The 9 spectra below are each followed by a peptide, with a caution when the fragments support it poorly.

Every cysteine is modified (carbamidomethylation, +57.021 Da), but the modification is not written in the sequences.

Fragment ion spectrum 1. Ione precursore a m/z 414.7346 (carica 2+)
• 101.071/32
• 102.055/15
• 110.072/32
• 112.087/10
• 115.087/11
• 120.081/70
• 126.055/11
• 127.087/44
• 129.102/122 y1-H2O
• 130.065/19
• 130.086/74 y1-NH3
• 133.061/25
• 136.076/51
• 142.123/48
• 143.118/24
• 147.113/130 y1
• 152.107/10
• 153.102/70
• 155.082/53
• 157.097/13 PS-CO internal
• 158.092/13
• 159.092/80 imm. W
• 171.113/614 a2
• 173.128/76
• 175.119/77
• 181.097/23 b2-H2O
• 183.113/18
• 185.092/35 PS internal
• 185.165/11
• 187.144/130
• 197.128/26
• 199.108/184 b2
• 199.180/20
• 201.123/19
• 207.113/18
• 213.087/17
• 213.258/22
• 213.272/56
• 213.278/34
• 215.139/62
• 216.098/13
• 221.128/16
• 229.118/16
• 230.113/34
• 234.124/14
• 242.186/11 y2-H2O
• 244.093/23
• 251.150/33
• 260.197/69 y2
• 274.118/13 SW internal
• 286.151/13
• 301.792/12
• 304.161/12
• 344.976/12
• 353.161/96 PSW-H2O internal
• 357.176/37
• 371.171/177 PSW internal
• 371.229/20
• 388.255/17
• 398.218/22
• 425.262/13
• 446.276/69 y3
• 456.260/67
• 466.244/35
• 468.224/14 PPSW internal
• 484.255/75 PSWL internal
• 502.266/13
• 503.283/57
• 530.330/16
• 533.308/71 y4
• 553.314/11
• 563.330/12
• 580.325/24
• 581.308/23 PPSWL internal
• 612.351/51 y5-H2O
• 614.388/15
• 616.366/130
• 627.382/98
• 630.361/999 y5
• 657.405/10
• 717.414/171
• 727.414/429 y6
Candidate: TPPSWLK (good, 95%)
Error: +0.6 ppm
Matched intensity: 62%
Order not shown by the fragments: none

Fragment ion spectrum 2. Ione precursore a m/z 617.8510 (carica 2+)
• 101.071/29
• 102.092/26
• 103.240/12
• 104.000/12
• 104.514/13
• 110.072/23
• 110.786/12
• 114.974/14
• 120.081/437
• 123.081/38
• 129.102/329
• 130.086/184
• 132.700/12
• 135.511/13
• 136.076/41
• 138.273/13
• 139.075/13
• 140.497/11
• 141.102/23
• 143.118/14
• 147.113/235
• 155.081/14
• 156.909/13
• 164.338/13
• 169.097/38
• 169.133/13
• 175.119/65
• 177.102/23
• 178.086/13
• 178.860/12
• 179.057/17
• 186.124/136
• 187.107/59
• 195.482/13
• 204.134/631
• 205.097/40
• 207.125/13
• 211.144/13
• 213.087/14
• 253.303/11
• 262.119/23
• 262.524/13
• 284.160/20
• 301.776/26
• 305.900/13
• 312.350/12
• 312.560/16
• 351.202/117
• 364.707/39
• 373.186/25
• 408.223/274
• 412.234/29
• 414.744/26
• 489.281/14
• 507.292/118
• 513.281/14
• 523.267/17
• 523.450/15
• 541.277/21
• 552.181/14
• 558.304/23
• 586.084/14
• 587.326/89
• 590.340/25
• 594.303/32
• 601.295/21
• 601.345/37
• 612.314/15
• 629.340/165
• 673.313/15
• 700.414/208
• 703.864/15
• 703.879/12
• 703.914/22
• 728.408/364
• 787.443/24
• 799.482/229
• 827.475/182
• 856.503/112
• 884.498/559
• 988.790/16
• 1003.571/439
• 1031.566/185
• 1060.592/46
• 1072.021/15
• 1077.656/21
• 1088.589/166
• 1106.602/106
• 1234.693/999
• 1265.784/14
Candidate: unassigned

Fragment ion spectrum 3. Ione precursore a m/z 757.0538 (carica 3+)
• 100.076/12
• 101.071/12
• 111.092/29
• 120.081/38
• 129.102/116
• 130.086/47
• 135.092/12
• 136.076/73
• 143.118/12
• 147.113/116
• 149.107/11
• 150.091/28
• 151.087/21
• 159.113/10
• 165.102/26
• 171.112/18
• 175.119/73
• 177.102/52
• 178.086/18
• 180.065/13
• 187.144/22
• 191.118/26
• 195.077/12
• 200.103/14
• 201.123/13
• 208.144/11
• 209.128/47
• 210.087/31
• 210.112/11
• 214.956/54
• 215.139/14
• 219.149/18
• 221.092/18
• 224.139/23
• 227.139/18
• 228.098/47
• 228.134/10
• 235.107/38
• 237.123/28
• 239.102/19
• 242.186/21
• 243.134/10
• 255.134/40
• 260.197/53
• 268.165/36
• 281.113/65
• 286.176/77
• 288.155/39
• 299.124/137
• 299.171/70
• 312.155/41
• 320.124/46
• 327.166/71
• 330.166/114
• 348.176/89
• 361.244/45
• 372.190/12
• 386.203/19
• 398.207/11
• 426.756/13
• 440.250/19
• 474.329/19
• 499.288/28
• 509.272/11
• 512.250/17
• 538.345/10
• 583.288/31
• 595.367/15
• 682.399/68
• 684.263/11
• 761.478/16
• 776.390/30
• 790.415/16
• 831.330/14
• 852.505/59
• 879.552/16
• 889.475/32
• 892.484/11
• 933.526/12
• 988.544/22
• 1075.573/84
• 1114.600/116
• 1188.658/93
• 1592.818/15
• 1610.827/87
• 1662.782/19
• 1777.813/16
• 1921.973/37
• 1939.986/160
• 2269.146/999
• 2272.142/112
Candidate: not identified

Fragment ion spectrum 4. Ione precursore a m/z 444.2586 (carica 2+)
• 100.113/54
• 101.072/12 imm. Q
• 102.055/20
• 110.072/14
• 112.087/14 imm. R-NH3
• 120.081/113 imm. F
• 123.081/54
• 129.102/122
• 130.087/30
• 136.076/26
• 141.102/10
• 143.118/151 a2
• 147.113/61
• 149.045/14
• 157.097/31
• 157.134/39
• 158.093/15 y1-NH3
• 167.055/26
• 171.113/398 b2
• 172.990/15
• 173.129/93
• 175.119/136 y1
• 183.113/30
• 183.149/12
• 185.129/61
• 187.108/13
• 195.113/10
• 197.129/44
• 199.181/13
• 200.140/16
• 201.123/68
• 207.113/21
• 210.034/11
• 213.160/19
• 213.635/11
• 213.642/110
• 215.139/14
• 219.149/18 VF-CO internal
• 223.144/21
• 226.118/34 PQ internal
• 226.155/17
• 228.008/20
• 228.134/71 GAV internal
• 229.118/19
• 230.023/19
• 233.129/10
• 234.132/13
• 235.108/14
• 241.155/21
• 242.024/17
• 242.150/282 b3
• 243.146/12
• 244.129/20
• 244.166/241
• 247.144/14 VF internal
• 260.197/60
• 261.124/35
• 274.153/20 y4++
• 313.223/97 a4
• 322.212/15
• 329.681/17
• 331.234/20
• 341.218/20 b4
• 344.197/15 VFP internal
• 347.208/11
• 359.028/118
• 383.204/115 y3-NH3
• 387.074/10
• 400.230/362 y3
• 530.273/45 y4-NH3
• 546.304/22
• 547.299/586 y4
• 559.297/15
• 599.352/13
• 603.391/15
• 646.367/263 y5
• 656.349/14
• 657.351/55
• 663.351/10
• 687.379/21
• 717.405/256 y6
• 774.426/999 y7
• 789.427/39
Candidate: IGAVFPQR (good, 95%)
Error: +0.2 ppm
Matched intensity: 67%
Order not shown by the fragments: P6-Q7

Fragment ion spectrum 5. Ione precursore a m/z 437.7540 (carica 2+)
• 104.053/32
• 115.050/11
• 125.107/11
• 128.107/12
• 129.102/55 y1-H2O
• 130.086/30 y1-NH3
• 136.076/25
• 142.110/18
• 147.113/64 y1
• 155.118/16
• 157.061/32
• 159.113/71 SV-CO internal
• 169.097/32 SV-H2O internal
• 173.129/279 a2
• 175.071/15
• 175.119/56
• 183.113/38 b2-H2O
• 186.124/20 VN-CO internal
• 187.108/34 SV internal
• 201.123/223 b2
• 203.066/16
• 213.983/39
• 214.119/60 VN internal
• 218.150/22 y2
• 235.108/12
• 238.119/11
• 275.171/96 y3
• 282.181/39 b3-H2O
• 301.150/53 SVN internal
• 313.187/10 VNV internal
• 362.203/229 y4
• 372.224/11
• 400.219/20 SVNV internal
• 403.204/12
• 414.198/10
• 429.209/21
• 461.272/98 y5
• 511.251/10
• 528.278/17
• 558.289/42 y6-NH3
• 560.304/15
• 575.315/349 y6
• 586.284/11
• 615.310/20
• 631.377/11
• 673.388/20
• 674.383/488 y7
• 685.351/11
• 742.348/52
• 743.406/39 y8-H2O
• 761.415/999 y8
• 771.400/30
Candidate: ISVNVSGAK (firm, 99%)
Error: +1.7 ppm
Matched intensity: 86%
Order not shown by the fragments: none

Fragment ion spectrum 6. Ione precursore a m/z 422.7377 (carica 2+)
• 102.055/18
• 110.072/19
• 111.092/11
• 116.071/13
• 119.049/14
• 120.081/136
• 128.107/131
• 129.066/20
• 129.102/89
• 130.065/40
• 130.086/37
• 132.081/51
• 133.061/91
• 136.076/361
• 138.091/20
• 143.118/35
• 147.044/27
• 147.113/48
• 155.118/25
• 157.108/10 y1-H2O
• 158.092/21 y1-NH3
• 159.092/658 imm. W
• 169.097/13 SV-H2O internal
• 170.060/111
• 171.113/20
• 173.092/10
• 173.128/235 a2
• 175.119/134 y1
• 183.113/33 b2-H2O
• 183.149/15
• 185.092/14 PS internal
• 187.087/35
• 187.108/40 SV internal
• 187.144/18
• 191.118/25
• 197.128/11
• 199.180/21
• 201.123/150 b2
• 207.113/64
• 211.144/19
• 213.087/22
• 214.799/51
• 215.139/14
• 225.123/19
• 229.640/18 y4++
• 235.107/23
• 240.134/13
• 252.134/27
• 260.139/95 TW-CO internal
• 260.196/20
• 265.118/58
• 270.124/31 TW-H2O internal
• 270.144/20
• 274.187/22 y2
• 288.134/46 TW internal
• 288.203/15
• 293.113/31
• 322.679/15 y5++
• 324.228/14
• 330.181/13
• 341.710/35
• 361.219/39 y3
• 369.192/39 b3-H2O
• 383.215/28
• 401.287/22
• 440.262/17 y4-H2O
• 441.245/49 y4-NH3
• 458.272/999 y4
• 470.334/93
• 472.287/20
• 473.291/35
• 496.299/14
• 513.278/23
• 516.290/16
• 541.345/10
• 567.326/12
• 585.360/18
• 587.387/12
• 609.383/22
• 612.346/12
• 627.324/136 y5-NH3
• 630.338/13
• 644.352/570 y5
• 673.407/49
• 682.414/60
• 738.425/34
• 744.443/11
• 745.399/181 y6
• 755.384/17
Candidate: VTWPSVR (good, 95%)
Error: +0.7 ppm
Matched intensity: 59%
Order not shown by the fragments: none

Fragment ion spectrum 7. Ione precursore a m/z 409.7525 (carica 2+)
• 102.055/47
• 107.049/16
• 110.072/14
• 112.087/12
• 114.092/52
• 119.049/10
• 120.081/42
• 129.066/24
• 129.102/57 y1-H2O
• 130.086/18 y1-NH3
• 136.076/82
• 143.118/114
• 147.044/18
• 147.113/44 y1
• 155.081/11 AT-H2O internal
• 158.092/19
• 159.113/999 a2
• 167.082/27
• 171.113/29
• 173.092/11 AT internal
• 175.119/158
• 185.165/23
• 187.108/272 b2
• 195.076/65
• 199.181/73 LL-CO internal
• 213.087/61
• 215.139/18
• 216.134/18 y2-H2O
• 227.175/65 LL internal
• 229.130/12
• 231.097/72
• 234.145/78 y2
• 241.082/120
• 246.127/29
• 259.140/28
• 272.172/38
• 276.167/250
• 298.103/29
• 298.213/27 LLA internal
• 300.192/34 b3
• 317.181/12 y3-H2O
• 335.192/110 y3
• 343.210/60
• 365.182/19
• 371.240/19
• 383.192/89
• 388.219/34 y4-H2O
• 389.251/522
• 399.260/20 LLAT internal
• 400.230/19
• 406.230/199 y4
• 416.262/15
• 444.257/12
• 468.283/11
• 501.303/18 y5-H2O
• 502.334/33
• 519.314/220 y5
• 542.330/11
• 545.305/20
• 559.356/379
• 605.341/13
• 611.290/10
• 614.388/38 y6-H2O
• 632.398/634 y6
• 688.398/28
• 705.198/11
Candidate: SVLLATSK (good, 95%)
Error: -0.6 ppm
Matched intensity: 53%
Order not shown by the fragments: S1-V2

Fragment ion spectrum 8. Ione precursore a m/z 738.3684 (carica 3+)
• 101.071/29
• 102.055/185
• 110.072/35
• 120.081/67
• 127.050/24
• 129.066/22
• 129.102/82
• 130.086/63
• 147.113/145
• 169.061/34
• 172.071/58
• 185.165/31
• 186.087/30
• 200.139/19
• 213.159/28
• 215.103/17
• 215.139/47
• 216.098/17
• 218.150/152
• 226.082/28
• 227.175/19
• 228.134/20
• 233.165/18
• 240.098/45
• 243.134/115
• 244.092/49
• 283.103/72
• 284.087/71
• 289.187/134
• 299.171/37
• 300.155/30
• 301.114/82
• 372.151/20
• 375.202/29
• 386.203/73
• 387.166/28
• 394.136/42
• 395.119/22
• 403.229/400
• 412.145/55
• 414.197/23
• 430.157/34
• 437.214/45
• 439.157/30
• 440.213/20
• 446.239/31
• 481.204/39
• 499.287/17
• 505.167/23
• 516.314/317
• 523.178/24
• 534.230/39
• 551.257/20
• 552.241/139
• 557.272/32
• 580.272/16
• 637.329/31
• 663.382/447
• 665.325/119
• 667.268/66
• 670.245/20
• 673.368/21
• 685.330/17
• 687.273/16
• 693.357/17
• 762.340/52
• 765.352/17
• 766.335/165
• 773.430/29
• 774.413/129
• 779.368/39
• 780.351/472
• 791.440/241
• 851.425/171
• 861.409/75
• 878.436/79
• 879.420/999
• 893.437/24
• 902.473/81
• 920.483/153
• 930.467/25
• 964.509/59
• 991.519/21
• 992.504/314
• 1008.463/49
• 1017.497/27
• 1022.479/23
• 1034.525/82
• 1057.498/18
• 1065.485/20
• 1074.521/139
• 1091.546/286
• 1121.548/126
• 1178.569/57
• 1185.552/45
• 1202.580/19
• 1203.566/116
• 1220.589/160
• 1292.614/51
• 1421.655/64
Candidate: unknown

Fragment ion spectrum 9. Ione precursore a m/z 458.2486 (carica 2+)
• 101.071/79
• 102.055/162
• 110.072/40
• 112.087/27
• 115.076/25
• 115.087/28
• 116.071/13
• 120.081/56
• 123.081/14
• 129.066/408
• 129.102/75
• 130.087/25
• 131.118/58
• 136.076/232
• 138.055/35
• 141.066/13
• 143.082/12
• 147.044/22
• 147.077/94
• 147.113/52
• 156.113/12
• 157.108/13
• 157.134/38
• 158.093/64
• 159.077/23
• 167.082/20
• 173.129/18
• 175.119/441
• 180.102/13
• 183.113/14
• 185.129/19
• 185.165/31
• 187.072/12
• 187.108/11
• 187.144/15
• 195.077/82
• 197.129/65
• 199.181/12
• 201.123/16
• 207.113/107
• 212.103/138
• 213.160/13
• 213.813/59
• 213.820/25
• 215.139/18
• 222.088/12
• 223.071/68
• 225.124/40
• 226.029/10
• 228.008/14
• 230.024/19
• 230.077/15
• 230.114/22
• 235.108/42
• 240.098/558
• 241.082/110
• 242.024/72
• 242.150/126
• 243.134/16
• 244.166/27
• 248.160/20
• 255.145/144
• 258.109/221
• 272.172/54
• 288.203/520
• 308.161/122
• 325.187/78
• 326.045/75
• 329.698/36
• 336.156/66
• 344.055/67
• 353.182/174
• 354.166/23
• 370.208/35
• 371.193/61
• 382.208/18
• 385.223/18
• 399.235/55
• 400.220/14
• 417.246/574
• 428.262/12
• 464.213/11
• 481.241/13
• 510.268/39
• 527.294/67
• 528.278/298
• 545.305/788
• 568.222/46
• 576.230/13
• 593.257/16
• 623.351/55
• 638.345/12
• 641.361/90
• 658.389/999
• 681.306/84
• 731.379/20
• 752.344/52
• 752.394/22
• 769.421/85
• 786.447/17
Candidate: no peptide assigned

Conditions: Origin (species): Nicotiana benthamiana. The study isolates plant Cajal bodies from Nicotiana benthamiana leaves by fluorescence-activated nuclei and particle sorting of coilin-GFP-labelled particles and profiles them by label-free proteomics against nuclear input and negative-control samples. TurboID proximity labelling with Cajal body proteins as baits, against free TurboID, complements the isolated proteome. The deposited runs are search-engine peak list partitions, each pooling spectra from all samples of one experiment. Digestion enzyme: trypsin. Fragment peaks have been charge-reduced to 1+ wherever their charge could be determined.